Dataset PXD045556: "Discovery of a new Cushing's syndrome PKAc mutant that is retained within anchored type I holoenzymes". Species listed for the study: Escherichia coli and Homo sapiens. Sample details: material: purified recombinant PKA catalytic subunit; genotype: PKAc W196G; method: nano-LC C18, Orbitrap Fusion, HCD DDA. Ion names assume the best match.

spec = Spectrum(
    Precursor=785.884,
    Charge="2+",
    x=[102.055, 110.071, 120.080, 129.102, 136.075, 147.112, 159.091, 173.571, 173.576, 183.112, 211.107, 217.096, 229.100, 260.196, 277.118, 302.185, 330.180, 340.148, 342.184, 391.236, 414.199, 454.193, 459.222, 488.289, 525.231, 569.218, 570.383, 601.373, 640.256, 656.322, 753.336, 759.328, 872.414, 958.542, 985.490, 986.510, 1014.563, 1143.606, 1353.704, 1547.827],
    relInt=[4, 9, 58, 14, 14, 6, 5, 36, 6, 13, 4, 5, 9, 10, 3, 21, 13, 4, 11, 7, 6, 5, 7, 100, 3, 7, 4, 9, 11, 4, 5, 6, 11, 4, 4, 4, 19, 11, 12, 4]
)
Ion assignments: 147.112 [y1 +K], 260.196 [y2 +L], 391.236 [y3 +M], 488.289 [y4 +P], 601.373 [y5 +I], 1014.563 [y10], 1143.606 [y11 +E], 129.102 [y1-H2O], 217.096 [b2-H3PO4], 330.180 [b3-H3PO4], 459.222 [b4-H3PO4], 759.328 [b8-H3PO4], 872.414 [b9-H3PO4], 985.490 [b10-H3PO4], 229.100 [int. PM], 342.184 [int. IPM], 102.055 [immonium E], 120.080 [immonium F], 986.510 [b10-H3PO4 iso1]
Peptide call: FS(+79.97)LEGGDALIPMLK (prob. 0.99)
Modifications: phosphorylation on S2 | Calculated monoisotopic mass: 1569.7514 Da | Explained intensity: 63% | Cleavages seen: 7 of 13